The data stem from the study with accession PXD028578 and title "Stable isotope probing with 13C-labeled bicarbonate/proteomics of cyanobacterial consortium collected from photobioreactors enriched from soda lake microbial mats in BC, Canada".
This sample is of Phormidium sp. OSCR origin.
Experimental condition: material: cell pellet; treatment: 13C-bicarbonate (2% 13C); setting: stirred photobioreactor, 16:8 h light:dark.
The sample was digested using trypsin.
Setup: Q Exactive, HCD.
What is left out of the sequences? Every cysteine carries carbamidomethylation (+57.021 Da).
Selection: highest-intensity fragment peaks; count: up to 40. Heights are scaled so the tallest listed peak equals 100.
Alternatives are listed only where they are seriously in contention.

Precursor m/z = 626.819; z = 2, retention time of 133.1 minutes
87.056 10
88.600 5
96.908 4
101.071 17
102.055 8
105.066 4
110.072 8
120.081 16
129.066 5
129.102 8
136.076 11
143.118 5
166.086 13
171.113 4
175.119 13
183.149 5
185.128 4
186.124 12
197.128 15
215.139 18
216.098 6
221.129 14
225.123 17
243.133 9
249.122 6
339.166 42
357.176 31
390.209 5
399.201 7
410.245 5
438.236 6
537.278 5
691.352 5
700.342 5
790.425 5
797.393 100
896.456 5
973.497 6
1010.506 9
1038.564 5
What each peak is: 797.393 y6; 339.166 b3-H2O; 357.176 b3; 215.139 a2; 101.071 immonium Q; 225.123 b2-H2O; 120.081 immonium F; 197.128 int(VP); 175.119 y1; 136.076 immonium Y; 87.056 immonium N; 1010.506 y8; 243.133 b2; 102.055 a1; 399.201 y6 2+; 216.098 int(SQ); 438.236 b4-H2O; 537.278 y4; 700.342 y5; 896.456 y7; 390.209 y3
Plausible peptides: {"ELNVPYFSQR": 0.99}
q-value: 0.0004; Observed mass: 1251.623 Da; Order not shown by the fragments: E1-L2, S8-Q9